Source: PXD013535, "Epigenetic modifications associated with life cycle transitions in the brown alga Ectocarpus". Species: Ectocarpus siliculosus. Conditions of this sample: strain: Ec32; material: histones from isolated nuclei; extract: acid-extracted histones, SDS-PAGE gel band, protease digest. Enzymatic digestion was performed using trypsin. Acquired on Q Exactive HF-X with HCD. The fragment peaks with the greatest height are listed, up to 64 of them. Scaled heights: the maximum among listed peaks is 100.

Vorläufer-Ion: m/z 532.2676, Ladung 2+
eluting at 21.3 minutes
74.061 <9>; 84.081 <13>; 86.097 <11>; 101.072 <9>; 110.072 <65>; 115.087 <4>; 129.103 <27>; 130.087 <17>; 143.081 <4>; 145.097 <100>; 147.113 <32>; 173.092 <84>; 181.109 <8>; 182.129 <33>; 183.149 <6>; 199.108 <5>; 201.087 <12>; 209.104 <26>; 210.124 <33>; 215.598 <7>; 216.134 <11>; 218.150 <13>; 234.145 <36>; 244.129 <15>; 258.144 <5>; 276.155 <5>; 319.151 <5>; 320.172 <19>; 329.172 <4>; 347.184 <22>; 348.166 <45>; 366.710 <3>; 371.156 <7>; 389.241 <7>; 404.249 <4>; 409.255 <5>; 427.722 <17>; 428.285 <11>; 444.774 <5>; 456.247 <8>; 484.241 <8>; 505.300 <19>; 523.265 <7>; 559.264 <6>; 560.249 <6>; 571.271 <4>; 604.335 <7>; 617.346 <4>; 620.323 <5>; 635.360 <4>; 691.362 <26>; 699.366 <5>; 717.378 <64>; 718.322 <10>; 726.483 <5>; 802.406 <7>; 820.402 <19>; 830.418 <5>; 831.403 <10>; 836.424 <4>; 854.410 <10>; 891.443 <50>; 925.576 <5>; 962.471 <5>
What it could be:
- TAAESSQLEK - 99%
Molecular formula: C43H74N12O19
Monoisotopic mass: 1062.5193 Da
Precursor mass error: +1.2 ppm
Share of listed intensity explained: 44%
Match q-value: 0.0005
Protein: Actin (ACT1, D7FQK6)
Position in protein: 230-239
Precursor neutral mass: 1062.521 Da
Fragment ions: a1 74.061 | immonium K-NH3 84.081 | immonium L/I 86.097 | immonium Q 101.072 | y1-H2O 129.103 | y1-NH3 130.087 | a2 145.097 | y1 147.113 | b2 173.092 | a3 216.134 | b3 244.129 | y2-H2O 258.144 | y2 276.155 | y3 389.241 | prec-H2O++ 523.265 | y5 604.335 | y6 691.362 | y7 820.402 | y8 891.443 | y9 962.471